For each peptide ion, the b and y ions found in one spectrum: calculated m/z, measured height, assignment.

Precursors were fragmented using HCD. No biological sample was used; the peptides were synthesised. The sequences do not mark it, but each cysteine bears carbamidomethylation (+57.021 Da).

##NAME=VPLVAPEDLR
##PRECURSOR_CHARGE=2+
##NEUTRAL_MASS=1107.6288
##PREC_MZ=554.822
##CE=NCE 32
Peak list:
(175.119 70) [y1]  (197.128 410) [b2]
(288.203 799) [y2]  (310.213 689) [b3]
(315.166 50) [y5++]  (350.685 30) [y6++]
(403.230 50) [y3]  (409.281 160) [b4]
(480.318 90) [b5]  (505.287 509) [y9++]
(532.273 20) [y4]  (629.325 849) [y5]
(700.362 999) [y6]  (799.431 989) [y7]
(821.440 30) [b8]  (912.515 559) [y8]
(1009.568 110) [y9]
END

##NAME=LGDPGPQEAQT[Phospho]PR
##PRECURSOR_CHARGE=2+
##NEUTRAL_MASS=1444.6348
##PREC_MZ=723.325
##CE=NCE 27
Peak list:
(272.172 290) [y2]  (286.140 70) [b3]
(383.193 20) [b4]  (440.214 80) [b5]
(453.186 30) [y3]  (503.721 70) [y8++]
(580.758 999) [y10++]  (638.272 150) [y11++]
(652.281 80) [y5]  (665.325 50) [b7]
(666.783 20) [y12++]  (781.324 40) [y6]
(794.368 30) [b8]  (865.405 20) [b9]
(993.464 20) [b10]  (1006.435 100) [y8]
(1063.457 50) [y9]  (1160.510 30) [y10]
END

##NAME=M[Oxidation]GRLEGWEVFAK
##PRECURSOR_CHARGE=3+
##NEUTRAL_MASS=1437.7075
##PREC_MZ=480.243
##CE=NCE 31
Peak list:
(147.113 529) [y1]  (183.113 90) [y3++]
(218.150 719) [y2]  (232.647 40) [y4++]
(297.168 50) [y5++]  (302.150 40) [b5++]
(330.660 30) [b6++]  (361.165 70) [b3]
(365.218 739) [y3]  (390.208 40) [y6++]
(423.700 60) [b7++]  (464.287 739) [y4]
(474.249 70) [b4]  (488.221 80) [b8++]
(593.329 999) [y5]  (603.292 250) [b5]
(617.833 20) [y10++]  (646.343 270) [y11++]
(660.313 500) [b6]  (779.409 110) [y6]
(836.430 180) [y7]  (846.393 210) [b7]
(965.473 30) [y8]  (975.435 130) [b8]
(1074.504 60) [b9]
END

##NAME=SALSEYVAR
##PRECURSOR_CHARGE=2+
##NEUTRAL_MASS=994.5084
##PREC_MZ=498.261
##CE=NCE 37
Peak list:
(159.076 300) [b2]  (175.119 190) [y1]
(246.156 80) [y2]  (272.160 60) [b3]
(345.224 90) [y3]  (508.288 360) [y4]
(637.330 280) [y5]  (724.362 999) [y6]
(837.446 310) [y7]  (908.484 20) [y8]
END

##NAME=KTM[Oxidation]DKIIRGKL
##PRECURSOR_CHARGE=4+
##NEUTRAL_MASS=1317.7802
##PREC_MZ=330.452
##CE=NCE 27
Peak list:
(132.102 171) [y1]  (233.834 14) [y6+++]
(276.532 71) [y7+++]  (293.705 300) [y5++]
(317.218 14) [y3]  (350.247 428) [y6++]
(353.871 57) [b9+++]  (363.886 143) [y9+++]
(397.569 999) [y10+++]  (414.295 214) [y7++]
(471.808 385) [y8++]  (473.319 285) [y4]
(492.212 71) [b4]  (530.303 228) [b9++]
(545.326 200) [y9++]  (586.404 442) [y5]
(699.488 185) [y6]  (827.583 14) [y7]
END

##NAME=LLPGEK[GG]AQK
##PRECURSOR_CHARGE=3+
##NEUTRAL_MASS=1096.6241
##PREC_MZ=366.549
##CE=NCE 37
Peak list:
(147.113 999) [y1]  (227.175 470) [b2]
(275.171 300) [y2]  (346.208 789) [y3]
(359.198 40) [y5++]  (436.235 260) [y7++]
(588.346 290) [y4]  (717.389 619) [y5]
(774.410 909) [y6]
END

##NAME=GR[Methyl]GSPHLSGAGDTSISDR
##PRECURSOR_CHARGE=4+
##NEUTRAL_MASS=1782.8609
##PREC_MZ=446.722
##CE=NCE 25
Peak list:
(175.119 160) [y1]  (245.635 70) [y4++]
(289.151 20) [y5++]  (290.146 50) [y2]
(303.659 180) [b6++]  (339.674 10) [y6++]
(360.201 130) [b7++]  (372.199 30) [b4]
(377.178 999) [y3]  (397.188 50) [y7++]
(403.717 110) [b8++]  (432.228 160) [b9++]
(467.746 270) [b10++]  (490.262 559) [y4]
(496.257 300) [b11++]  (553.771 749) [b12++]
(577.294 320) [y5]  (604.294 210) [b13++]
(606.311 110) [b6]  (647.810 150) [b14++]
(678.342 30) [y6]  (719.395 90) [b7]
(806.427 20) [b8]
END

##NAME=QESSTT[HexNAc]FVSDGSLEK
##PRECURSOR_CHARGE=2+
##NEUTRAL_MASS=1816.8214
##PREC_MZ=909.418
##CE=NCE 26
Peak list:
(147.113 70) [y1]  (258.108 430) [b2]
(276.155 70) [y2]  (345.140 120) [b3]
(389.239 50) [y3]  (432.173 50) [b4]
(476.271 40) [y4]  (533.220 40) [b5]
(533.293 260) [y5]  (648.320 150) [y6]
(735.352 999) [y7]  (780.867 60) [y13++]
(834.420 559) [y8]  (845.389 50) [y14++]
(981.489 559) [y9]  (1285.616 20) [y10]
(1473.696 20) [y12]  (1560.728 70) [y13]
END

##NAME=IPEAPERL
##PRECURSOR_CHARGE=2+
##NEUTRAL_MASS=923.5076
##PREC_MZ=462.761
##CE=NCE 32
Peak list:
(211.144 50) [b2]  (257.653 20) [y4++]
(288.203 50) [y2]  (340.187 40) [b3]
(397.214 50) [b7++]  (406.219 999) [y7++]
(411.224 30) [b4]  (514.298 450) [y4]
(585.336 669) [y5]  (714.378 699) [y6]
(811.431 370) [y7]
END

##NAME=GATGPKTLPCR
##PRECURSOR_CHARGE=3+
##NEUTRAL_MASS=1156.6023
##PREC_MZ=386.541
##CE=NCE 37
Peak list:
(129.066 170) [b2]  (175.119 939) [y1]
(216.605 180) [y3++]  (230.114 30) [b3]
(335.150 310) [y2]  (432.202 999) [y3]
(436.245 50) [y7++]  (464.755 30) [y8++]
(512.283 40) [b6]  (515.279 30) [y9++]
(545.286 160) [y4]  (613.330 110) [b7]
(646.334 390) [y5]  (774.429 110) [y6]
(871.482 30) [y7]
END